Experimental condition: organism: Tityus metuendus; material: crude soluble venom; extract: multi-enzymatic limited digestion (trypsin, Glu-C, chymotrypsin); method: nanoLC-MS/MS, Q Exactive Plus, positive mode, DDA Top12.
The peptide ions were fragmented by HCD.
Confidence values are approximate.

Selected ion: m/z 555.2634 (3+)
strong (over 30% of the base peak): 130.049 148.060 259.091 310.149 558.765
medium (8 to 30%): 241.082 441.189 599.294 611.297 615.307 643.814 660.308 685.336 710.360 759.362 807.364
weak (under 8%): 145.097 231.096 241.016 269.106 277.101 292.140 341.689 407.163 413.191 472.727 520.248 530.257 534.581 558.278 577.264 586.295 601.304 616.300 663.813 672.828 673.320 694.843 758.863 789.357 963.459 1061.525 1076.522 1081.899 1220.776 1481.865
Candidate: TAHMLGVPHDGIGTEE
Match confidence: 0.99
Other possibilities: none
Modified residues: none | Theoretical neutral mass: 1662.7672 Da | Precursor mass error: +0.7 ppm | Explained intensity: 72% | Bond coverage: 10 of 15 | Measured neutral mass: 1662.768 Da | Stretches of unproven order: T1-H3, L5-G6, P8-D10
Fragment annotation: y1 at 148.060, y2 at 277.101, b3 at 310.149, b4 at 441.189, b6 at 611.297, b7 at 710.360, b10++ at 530.257, b11++ at 558.765, b12++ at 615.307, b13++ at 643.814, b15++ at 758.863, y1-H2O at 130.049, y2-H2O at 259.091, b3-H2O at 292.140, b14-H2O++ at 685.336, a2 at 145.097, a4 at 413.191, int TE at 231.096, int HM at 269.106, int PHDG at 407.163, int PHDGI at 520.248